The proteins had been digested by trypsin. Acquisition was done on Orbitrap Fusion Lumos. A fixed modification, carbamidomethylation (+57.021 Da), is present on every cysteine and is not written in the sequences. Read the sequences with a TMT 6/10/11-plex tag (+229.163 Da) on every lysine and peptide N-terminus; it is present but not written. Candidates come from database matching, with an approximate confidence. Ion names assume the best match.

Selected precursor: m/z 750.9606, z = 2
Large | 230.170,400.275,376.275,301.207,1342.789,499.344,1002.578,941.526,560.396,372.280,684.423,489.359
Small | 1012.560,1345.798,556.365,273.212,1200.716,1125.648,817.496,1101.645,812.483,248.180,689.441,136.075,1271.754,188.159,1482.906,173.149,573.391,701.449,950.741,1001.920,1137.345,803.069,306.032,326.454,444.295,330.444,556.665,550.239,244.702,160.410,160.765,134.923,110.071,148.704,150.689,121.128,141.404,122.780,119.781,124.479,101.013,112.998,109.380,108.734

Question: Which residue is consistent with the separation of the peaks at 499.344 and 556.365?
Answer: Gap: 57.021 | Match: glycine (G) | Residue mass: 57.021

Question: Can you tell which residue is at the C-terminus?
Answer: Lysine [K].

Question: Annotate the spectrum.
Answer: 376.275 = y1, 489.359 = y2, 560.396 = y3, 689.441 = y4, 817.496 = y5, 1002.578 = y7, 1101.645 = y8, 1200.716 = y9, 301.207 = b1, 400.275 = b2, 499.344 = b3, 556.365 = b4, 684.423 = b5, 812.483 = b6, 941.526 = b7, 1012.560 = b8, 1125.648 = b9, 273.212 = a1, 372.280 = a2, 230.170 = cleaved tag

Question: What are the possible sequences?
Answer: AVVGQQEAIK
Reliability: secure
Other possibilities: none in contention

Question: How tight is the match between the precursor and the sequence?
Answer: The calculated value is m/z 750.9611, and the resulting error is -0.7 ppm.